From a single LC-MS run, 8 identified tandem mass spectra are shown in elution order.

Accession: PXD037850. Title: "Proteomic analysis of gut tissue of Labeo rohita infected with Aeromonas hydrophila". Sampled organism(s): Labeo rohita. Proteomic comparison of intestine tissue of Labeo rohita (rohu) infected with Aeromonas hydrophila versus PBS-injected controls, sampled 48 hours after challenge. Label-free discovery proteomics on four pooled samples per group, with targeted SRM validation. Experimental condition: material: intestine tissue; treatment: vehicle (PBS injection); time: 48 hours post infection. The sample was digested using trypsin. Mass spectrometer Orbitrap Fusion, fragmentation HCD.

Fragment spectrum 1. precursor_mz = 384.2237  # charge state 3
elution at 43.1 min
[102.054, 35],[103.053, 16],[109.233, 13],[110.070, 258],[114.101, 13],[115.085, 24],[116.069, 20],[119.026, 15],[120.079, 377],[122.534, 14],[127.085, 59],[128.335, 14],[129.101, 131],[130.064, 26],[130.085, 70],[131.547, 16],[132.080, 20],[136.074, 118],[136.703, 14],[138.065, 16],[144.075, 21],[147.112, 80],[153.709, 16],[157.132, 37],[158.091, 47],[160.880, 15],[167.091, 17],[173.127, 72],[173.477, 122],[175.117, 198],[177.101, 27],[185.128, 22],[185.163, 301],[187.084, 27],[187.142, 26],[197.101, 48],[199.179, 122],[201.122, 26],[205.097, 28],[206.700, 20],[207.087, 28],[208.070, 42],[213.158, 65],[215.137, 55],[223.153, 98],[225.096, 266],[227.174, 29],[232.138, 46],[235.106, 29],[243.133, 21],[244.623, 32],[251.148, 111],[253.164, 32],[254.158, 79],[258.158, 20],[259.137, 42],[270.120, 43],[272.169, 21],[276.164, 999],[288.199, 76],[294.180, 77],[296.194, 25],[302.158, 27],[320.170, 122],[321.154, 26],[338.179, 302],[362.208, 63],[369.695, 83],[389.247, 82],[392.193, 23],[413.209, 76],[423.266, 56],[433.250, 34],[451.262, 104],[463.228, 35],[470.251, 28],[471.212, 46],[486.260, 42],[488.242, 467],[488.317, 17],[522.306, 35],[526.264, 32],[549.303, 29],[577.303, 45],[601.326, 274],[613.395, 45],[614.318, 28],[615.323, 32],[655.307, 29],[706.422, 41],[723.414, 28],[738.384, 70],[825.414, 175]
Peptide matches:
1. VLISHLPDTR - very high, 99%
Modifications: none
Calculated monoisotopic mass: 1149.6506 Da
Precursor error: -1.2 ppm
Marked peaks:
175.117 y1+
276.164 y2+
488.242 y4+
244.623 y4++
601.326 y5+
738.384 y6+
369.695 y6++
825.414 y7+
413.209 y7++
213.158 b2+
158.091 y1-NH3+
259.137 y2-NH3+
471.212 y4-NH3+
185.163 a2+
173.127 IS-CO internal
197.101 SH-CO internal
199.179 LI-CO internal
201.122 IS internal
207.087 SH-H2O internal
223.153 HL-CO internal
225.096 SH internal
227.174 LI internal
251.148 HL internal
320.170 ISH-H2O internal
338.179 ISH internal
451.262 LISH internal
463.228 HLPD internal
110.070 Imm-H

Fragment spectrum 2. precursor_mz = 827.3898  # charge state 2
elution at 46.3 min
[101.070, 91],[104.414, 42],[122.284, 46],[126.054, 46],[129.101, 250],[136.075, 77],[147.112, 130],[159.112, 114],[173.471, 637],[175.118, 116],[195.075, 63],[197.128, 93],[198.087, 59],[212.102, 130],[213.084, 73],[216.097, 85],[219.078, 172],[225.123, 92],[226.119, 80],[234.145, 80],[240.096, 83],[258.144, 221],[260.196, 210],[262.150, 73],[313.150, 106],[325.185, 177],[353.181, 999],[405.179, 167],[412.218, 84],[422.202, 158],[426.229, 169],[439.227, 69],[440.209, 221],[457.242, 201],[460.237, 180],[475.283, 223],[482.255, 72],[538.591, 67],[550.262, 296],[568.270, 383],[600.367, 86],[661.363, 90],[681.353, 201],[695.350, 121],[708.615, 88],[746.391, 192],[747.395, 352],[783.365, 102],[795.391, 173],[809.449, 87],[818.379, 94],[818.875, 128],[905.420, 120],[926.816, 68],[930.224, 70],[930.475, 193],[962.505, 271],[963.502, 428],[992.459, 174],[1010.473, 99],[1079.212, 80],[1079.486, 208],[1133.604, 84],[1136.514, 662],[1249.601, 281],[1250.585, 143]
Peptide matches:
1. SVAM[+15.9949]LGSSEDNTALSR - very high, 99%
Modifications: oxidation on M4
Calculated monoisotopic mass: 1652.7676 Da
Precursor error: -1.5 ppm
Marked peaks:
175.118 y1+
262.150 y2+
661.363 y6+
905.420 y8+
992.459 y9+
1079.486 y10+
1136.514 y11+
1249.601 y12+
258.144 b3+
405.179 b4+
159.112 a2+
795.391 precursor-CH4SO++
818.379 precursor-H2O++
818.875 precursor-NH3++

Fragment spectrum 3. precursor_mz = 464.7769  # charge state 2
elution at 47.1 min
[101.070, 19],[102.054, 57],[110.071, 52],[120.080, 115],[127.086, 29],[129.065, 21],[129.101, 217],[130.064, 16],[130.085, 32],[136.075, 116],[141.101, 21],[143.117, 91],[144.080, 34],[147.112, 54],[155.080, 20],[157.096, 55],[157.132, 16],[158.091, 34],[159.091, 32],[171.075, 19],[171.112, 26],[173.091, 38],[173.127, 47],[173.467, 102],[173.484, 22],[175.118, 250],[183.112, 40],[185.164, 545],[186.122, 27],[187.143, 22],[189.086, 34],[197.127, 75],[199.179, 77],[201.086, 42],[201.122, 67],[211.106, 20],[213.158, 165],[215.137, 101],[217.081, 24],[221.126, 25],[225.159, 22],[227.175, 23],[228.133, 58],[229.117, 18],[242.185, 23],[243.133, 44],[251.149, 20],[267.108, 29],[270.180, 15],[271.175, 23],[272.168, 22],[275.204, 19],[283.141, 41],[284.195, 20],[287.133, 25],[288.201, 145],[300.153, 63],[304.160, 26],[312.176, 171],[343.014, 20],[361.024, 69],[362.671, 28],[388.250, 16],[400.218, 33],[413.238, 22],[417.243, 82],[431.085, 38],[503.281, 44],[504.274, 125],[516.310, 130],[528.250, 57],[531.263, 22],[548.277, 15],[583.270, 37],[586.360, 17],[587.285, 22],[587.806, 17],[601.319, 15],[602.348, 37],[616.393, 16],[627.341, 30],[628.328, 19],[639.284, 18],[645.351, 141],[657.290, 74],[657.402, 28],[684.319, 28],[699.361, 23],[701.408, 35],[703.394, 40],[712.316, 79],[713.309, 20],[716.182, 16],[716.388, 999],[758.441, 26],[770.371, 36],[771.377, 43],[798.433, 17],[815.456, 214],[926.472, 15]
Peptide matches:
1. IVAEVLER - very high, 99%
Modifications: none
Calculated monoisotopic mass: 927.5389 Da
Precursor error: +0.3 ppm
Protein's organism: Labeo rohita
Marked peaks:
175.118 y1+
304.160 y2+
417.243 y3+
516.310 y4+
645.351 y5+
716.388 y6+
815.456 y7+
213.158 b2+
284.195 b3+
413.238 b4+
158.091 y1-NH3+
287.133 y2-NH3+
400.218 y3-NH3+
627.341 y5-H2O+
628.328 y5-NH3+
699.361 y6-NH3+
798.433 y7-NH3+
185.164 a2+
143.117 VA-CO internal
171.112 VA internal
173.091 AE-CO internal
201.086 AE internal
201.122 EV-CO internal
211.106 EV-H2O internal
215.137 LE-CO internal
229.117 EV internal
243.133 LE internal
300.153 VAE internal
102.054 Imm-E

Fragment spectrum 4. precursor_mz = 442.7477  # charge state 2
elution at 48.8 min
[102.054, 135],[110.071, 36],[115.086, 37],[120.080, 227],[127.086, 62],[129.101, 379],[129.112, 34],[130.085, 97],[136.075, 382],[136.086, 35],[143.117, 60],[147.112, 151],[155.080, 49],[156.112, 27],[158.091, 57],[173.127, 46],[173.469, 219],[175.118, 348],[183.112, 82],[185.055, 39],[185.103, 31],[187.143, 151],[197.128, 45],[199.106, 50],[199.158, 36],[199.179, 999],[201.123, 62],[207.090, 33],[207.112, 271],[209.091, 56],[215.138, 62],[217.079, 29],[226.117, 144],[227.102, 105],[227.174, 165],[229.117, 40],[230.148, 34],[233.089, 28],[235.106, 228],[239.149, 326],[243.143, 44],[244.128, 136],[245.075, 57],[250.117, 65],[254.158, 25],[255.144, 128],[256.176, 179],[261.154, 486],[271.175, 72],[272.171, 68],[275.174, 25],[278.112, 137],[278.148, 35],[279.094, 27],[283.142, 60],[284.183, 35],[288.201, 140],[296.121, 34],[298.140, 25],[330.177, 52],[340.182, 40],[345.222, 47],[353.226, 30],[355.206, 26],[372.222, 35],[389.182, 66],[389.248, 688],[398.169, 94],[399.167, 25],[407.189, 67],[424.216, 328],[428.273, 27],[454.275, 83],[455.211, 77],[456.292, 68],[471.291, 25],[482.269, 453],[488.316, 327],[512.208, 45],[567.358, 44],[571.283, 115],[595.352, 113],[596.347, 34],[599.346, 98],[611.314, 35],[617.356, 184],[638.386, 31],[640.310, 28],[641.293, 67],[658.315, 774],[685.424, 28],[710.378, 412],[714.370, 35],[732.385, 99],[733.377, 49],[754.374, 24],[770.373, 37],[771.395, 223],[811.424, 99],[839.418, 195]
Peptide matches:
1. IISFYNK - very high, 99%
Modifications: none
Calculated monoisotopic mass: 883.4804 Da
Precursor error: +0.6 ppm
Marked peaks:
147.112 y1+
261.154 y2+
424.216 y3+
571.283 y4+
658.315 y5+
771.395 y6+
227.174 b2+
129.101 y1-H2O+
130.085 y1-NH3+
243.143 y2-H2O+
244.128 y2-NH3+
407.189 y3-NH3+
640.310 y5-H2O+
641.293 y5-NH3+
754.374 y6-NH3+
199.179 a2+
398.169 SFY internal
512.208 SFYN internal
120.080 Imm-F
136.075 Imm-Y
Another precursor seems to contribute: VRPELDEVTLR/3 at m/z 442.92, with y1+ 175.118, b2+ 256.176, y2+ 288.201, b3+ 353.226, y3+ 389.248, b4+ 482.269, y4+ 488.316, b5+ 595.352, y5+ 617.356, b6+ 710.378, y6+ 732.385, b7+ 839.418

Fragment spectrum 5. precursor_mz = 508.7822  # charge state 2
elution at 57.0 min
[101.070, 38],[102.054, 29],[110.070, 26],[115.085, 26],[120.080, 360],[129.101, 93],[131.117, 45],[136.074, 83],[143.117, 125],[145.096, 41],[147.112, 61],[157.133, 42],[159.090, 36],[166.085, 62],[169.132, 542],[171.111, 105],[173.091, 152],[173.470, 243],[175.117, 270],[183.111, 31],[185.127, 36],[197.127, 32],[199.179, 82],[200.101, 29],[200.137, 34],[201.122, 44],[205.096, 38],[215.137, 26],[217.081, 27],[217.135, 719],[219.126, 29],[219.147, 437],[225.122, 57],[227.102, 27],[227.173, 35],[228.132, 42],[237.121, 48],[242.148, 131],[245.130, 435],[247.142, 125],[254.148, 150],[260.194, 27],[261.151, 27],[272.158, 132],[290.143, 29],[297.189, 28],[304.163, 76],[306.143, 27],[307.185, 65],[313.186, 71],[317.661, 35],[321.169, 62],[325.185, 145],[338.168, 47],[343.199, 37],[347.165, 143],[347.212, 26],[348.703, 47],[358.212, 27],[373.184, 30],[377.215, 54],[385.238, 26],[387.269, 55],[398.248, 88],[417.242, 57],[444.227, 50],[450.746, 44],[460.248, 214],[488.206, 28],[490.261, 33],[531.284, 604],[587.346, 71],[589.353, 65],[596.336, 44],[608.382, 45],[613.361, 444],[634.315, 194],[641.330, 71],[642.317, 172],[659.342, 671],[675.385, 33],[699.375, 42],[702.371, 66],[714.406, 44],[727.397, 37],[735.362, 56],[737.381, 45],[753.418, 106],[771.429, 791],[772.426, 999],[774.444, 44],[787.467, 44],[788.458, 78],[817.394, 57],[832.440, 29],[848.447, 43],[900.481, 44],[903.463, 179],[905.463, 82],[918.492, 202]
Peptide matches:
1. LMIQALGDR - very high, 99%
Modifications: none
Calculated monoisotopic mass: 1015.5485 Da
Precursor error: +1.4 ppm
Marked peaks:
175.117 y1+
290.143 y2+
347.165 y3+
460.248 y4+
531.284 y5+
659.342 y6+
772.426 y7+
903.463 y8+
245.130 b2+
358.212 b3+
641.330 y6-H2O+
642.317 y6-NH3+
321.169 y6-H2O++
217.135 a2+
242.148 ALG internal
313.186 IQA internal
373.184 MIQ internal
444.227 MIQA internal
101.070 Imm-Q
Another precursor seems to contribute: VFGTPEVLR/2 at m/z 509.29, with b2+ 247.142, b3+ 304.163, y3+ 387.269, y5+ 613.361, y6+ 714.406, y7+ 771.429, y8+ 918.492

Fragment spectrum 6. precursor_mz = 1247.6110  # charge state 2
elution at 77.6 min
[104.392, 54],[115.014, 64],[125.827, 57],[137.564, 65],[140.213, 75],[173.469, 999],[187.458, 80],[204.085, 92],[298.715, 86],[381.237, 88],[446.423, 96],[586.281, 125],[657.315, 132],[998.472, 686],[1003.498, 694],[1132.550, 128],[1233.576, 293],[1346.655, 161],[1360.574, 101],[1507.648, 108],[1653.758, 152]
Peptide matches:
1. LATGENIAAFC[+57.0215]LTEPASGSDAASIK - high, 90%
Modifications: carbamidomethylation on C11
Calculated monoisotopic mass: 2493.2057 Da
Precursor error: +0.7 ppm
Protein's organism: Labeo rohita
Marked peaks:
1003.498 y11+
1132.550 y12+
1233.576 y13+
1346.655 y14+
1653.758 y16+
586.281 b6+

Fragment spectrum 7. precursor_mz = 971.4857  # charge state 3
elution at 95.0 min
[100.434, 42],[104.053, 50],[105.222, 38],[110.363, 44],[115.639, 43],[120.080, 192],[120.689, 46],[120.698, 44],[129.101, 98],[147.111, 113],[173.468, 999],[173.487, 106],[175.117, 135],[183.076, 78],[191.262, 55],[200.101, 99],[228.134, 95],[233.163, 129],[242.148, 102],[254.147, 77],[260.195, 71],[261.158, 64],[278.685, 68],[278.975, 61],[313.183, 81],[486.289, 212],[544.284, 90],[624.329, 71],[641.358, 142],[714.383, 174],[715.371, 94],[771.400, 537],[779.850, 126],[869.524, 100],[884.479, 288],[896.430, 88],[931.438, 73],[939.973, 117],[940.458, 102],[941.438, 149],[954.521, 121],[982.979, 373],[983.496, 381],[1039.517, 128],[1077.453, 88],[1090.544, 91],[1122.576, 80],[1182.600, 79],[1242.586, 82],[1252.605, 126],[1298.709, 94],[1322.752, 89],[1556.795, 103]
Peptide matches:
1. AQITNINEGEETQEMLQVLGPMPELK - high, 90%
Modifications: none
Calculated monoisotopic mass: 2911.4307 Da
Precursor error: +1.6 ppm
Marked peaks:
147.111 y1+
260.195 y2+
486.289 y4+
714.383 y6+
771.400 y7+
884.479 y8+
200.101 b2+
313.183 b3+
641.358 b6+
129.101 y1-H2O+
183.076 b2-NH3+
624.329 b6-NH3+
104.053 Imm-M

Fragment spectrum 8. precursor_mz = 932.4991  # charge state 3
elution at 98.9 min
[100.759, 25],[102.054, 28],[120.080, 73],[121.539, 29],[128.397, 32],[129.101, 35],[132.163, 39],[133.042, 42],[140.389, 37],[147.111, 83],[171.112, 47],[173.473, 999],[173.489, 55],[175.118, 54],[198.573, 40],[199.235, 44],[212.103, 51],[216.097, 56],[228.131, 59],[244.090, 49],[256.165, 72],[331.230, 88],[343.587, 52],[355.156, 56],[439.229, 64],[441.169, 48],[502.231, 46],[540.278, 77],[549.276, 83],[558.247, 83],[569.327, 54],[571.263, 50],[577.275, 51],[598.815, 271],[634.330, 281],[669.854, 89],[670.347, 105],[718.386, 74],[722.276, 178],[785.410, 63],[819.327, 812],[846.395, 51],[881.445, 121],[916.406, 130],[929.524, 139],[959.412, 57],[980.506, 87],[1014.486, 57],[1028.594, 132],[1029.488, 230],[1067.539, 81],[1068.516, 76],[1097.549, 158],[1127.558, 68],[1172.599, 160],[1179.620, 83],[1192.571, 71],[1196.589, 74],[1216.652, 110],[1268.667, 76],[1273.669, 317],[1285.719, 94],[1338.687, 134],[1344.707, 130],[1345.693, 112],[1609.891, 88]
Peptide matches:
1. VAGALQGVQGSEVAAIAGGMVDAEALVALK - high, 90%
Modifications: none
Calculated monoisotopic mass: 2794.4899 Da
Precursor error: -5.2 ppm
Marked peaks:
147.111 y1+
331.230 y3+
929.524 y9+
1028.594 y10+
1216.652 y12+
1273.669 y13+
1344.707 y14+
171.112 b2+
228.131 b3+
1097.549 b12+
1338.687 b15+
129.101 y1-H2O+
102.054 Imm-E